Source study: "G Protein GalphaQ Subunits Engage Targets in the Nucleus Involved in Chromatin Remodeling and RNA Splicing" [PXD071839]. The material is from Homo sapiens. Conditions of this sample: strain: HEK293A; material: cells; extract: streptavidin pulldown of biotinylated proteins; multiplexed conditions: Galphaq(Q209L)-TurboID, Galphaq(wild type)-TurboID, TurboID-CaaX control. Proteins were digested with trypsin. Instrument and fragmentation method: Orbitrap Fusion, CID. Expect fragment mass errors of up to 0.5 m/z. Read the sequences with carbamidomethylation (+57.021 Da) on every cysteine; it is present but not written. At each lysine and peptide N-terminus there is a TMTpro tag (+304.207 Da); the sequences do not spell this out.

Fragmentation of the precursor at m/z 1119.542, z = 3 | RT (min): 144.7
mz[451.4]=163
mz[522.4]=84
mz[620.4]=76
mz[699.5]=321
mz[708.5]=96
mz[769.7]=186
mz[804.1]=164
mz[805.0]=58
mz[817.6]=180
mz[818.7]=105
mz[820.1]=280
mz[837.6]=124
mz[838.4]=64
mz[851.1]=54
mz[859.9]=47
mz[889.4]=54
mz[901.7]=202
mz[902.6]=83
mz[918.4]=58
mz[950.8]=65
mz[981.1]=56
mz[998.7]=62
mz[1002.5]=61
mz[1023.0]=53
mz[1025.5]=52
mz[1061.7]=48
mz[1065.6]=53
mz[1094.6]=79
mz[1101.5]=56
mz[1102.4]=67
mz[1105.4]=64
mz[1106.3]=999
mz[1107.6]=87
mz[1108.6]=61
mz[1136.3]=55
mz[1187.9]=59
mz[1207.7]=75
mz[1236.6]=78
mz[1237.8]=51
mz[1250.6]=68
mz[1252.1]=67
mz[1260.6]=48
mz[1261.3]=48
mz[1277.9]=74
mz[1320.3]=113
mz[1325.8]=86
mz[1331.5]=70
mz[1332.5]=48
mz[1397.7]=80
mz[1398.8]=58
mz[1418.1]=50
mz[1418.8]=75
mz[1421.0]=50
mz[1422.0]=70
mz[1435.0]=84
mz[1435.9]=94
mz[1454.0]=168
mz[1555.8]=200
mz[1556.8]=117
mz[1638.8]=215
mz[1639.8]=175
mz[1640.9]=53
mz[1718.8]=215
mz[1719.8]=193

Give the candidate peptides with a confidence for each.
EADPSNFANFSAYPSEEDMIEWAK (near certain, 99%)

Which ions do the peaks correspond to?
451.4,y1
522.4,y2
620.4,b3
699.5,b10(2+) or b4-18
708.5,y3
769.7,b12-18(2+)
820.1,y11(2+)
837.6,y4
838.4,y4 iso1
851.1,b13-18(2+)
859.9,b13(2+)
901.7,y12(2+)
918.4,b6
1065.6,b7
1250.6,b9
1260.6,b20(2+)
1325.8,y8
1397.7,b10
1398.8,b10 iso1
1454.0,b23(2+)
1555.8,b12
1556.8,b12 iso1
1638.8,y11
1639.8,y11 iso1
1718.8,b13
1719.8,b13 iso1